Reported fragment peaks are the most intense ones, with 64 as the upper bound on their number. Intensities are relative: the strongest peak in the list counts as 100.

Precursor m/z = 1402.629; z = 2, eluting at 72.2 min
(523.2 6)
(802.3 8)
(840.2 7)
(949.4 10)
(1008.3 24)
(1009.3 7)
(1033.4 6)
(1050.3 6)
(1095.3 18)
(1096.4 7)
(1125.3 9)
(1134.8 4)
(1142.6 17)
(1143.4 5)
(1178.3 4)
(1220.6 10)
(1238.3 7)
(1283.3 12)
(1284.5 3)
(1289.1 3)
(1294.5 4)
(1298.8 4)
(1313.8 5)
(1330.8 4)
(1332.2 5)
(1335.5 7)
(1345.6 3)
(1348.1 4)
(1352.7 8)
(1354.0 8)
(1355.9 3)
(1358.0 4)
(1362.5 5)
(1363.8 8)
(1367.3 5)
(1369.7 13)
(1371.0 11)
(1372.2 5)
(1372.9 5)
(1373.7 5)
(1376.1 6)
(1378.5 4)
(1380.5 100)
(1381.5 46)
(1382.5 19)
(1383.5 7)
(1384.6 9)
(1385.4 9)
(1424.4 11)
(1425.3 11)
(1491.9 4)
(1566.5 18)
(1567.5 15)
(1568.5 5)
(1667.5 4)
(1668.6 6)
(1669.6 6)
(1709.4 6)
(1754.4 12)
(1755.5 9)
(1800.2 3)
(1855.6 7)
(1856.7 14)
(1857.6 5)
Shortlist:
1. MMEEPLAFTSTWPSTSPATTN[Deamidated]GGYAR (probable)
Elemental formula: C122H182N30O42S2 | Backbone bonds with an ion: 12 of 25 | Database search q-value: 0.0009 | Measured neutral mass: 2803.243 Da | Order not shown by the fragments: M1-E4, P5-A7, S14-T15, P17-A18, T19-N21, G22-R26
Peak assignments:
mz,ion
523.2,y5
802.3,b7
840.2,y8
949.4,b8
1008.3,y10
1009.3,y10 M+1
1050.3,b9
1095.3,y11
1096.4,y11 M+1
1142.6,y22 2+
1178.3,y12-H2O
1220.6,b11-H2O
1238.3,b11
1283.3,y13
1284.5,y13 M+1
1362.5,y14-H2O
1380.5,y14
1381.5,y14 M+1
1424.4,b12
1425.3,b12 M+1
1566.5,y15
1567.5,y15 M+1
1667.5,y16
1668.6,y16 M+1
1754.4,y17
1755.5,y17 M+1
1855.6,y18

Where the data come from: Protease used: trypsin. Acquired with CID fragmentation. Fragments were measured at unit resolution, so match them within 0.5 m/z.